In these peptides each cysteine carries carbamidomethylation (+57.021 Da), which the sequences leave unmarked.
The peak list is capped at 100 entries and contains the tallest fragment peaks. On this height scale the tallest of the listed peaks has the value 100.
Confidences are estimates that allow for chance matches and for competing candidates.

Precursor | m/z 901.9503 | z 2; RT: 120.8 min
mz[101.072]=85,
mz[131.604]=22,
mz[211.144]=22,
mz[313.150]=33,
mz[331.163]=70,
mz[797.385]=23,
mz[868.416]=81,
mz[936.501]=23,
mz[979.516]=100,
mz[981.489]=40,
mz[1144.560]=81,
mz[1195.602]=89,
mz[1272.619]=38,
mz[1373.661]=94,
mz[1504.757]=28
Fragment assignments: y7 (797.385), y8 (868.416), y9 (981.489), y10 (1144.560), y11 (1272.619), y12 (1373.661), b3 (331.163), b3-18 (313.150), Q immonium (101.072)
Candidate: TTQVTQYLAEAGYTTR
Probability: 0.90
Lower-ranked matches: none close
Formula: C78H123N21O28
Share of listed intensity explained: 66%
Bond coverage: 7 of 15
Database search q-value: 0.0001
Observed mass: 1801.886 Da
Order not shown by the fragments: T1-Q3, E10-R16

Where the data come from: The protease here was trypsin. The instrument used was Q Exactive.